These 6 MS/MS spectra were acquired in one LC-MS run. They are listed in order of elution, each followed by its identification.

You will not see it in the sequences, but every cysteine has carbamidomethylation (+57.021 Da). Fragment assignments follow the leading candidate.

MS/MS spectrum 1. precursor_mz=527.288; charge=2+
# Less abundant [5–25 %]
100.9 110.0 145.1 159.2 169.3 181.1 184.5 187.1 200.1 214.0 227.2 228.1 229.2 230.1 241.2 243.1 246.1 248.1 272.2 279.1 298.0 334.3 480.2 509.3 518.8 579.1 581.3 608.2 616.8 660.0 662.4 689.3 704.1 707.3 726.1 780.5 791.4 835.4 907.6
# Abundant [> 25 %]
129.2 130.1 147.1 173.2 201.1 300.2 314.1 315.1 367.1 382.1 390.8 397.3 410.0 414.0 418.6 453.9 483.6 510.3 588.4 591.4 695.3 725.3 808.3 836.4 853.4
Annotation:
mz,ion
147.1,y1 +K
246.1,y2 +V
588.4,y5 +DNI
725.3,y6 +H
853.4,y7 +Q
483.6,y8++ +L
201.1,b2 +SL
581.3,b5 +QHD
695.3,b6 +N
808.3,b7 +I
129.2,y1-H2O
228.1,y2-H2O
791.4,b7-NH3
173.2,a2
110.0,imm H
726.1,y6 isotope
Candidate sequences:
  SLQHDNIVK | 99%
Molecular formula: C45H76N14O15 | Explained intensity: 36% | Residues whose order the peaks leave open: none

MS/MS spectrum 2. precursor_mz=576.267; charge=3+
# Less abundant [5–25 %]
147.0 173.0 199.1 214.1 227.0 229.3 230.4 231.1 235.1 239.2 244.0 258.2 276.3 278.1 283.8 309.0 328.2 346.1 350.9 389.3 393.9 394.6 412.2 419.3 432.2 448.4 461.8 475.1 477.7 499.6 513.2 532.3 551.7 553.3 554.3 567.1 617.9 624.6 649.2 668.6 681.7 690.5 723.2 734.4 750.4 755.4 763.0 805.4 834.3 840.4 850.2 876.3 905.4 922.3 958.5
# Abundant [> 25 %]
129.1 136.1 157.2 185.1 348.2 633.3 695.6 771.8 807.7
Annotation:
mz,ion
147.0,y1 +K
278.1,y2 +M
649.2,y5 +HYA
805.4,y6 +R
350.9,y8+++ +ED
633.3,y10++ +ES
690.5,y11++ +N
771.8,y12++ +Y
807.7,y13++ +A
185.1,b2 +LA
348.2,b3 +Y
922.3,b8
461.8,b8++
129.1,y1-H2O
905.4,b8-NH3
157.2,a2
136.1,imm Y
Candidate sequences:
  LAYNESEDRHYAMK | 99%
Molecular formula: C74H111N21O25S | Explained intensity: 50% | Residues whose order the peaks leave open: E5-S6, E7-D8, H10-A12

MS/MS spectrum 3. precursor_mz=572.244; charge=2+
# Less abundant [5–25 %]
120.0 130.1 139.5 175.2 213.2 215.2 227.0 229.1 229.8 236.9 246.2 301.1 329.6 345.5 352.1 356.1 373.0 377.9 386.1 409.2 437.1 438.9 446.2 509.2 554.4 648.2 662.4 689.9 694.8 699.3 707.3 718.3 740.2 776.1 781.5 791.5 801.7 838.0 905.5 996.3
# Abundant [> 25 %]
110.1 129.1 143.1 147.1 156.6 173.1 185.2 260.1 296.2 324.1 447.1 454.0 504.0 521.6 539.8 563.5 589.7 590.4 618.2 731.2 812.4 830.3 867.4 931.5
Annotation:
mz,ion
147.1,y1 +K
260.1,y2 +L
446.2,y4 +AD
707.3,y6 +FN
867.4,y7 +C
996.3,y8 +E
437.1,b3 +M(ox)EC
129.1,y1-H2O
409.2,a3
563.5,precursor-H2O++
Candidate sequences:
  M(ox)ECFNADLK | 99%
Molecular formula: C47H74N12O17S2 | Explained intensity: 20% | Residues whose order the peaks leave open: F4-N5, A6-D7

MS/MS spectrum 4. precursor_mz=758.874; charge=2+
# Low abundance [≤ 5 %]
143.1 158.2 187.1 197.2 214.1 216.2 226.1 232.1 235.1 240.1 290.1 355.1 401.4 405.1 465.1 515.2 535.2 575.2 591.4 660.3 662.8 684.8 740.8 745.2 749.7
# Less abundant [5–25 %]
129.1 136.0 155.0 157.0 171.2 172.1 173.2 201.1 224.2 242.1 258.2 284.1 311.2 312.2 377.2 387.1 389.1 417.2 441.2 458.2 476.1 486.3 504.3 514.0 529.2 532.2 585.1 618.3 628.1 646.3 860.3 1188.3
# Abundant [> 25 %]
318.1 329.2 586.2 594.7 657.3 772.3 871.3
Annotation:
mz,ion
232.1,y2 +GR
458.2,y4 +EP
529.2,y5 +A
586.2,y6 +G
657.3,y7 +A
772.3,y8 +D
871.3,y9 +V
594.7,y12++ +PGY
129.1,b2 +AG
242.1,b3 +L
646.3,b7
745.2,b8 +V
860.3,b9 +D
157.0,y1-H2O
441.2,y4-NH3
224.2,b3-H2O
465.1,b6-H2O
618.3,a7
311.2,b4-H2O or y3-H2O
329.2,y3 or b4
1188.3,y12 or b13
136.0,imm Y
Candidate sequences:
  AGLSPGYVDAGAEPGR | 99%
Molecular formula: C65H101N19O23 | Explained intensity: 65% | Residues whose order the peaks leave open: A1-G2, P5-Y7, E13-P14, G15-R16

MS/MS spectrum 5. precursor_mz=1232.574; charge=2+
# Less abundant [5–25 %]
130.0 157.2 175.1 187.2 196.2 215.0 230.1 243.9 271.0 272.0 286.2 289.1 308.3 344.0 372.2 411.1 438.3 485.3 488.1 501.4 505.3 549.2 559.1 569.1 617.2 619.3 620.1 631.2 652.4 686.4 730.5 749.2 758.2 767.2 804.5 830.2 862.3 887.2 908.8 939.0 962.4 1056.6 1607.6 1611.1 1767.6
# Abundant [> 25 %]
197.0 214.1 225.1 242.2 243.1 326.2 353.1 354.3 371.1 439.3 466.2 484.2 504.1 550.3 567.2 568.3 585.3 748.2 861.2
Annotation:
mz,ion
175.1,y1 +R
504.1,y4 +NSQ
619.3,y5 +D
748.2,y6 +E
861.2,y7 +L
242.2,b2 +QI
371.1,b3 +E
484.2,b4 +I
585.3,b5 +T
225.1,b2-NH3
353.1,b3-H2O
354.3,b3-NH3
466.2,b4-H2O
567.2,b5-H2O
568.3,b5-NH3
214.1,a2
830.2,a7
372.2,b3 isotope
485.3,b4 isotope
569.1,b5-NH3 isotope
862.3,y7 isotope
Candidate sequences:
  QIEITICKNDECVLEDNSQR | 90%
Molecular formula: C99H166N30O39S2 | Explained intensity: 54% | Residues whose order the peaks leave open: Q1-I2, I6-V13, N17-Q19

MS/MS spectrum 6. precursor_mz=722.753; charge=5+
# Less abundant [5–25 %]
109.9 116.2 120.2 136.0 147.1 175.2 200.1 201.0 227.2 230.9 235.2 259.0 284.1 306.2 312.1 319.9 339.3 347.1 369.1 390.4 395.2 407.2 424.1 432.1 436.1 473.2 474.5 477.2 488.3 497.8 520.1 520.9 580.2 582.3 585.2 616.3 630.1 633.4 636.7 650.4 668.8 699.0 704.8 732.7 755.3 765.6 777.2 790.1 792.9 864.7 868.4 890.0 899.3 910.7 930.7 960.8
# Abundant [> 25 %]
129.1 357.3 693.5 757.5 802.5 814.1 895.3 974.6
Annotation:
mz,ion
175.2,y1 +R
488.3,y4 +ALE
802.5,y7 +ANE
693.5,y12++
757.5,y13++ +K
814.1,y14++ +I
895.3,y15++ +Y
974.6,y17++ +SA
235.2,b2 +HP
369.1,b7++
120.2,imm F
136.0,imm Y
Candidate sequences:
  HPESNTAGM(ox)DIFAKFSAYIKNSRPEANEALER | 99%
Molecular formula: C156H241N45O52S | Explained intensity: 33% | Residues whose order the peaks leave open: H1-P2, E3-A7, G8-F15, S16-A17, N21-E25, A26-E28, A29-E31

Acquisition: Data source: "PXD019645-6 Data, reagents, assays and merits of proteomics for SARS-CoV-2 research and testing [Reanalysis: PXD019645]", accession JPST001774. The data also support Vero E6 genome annotation and spectral libraries for DIA and PRM assays of viral proteins. Proteolytic enzyme: trypsin. Data were collected on Orbitrap Fusion Lumos. Low-resolution MS/MS; allow 0.5 m/z on fragment masses.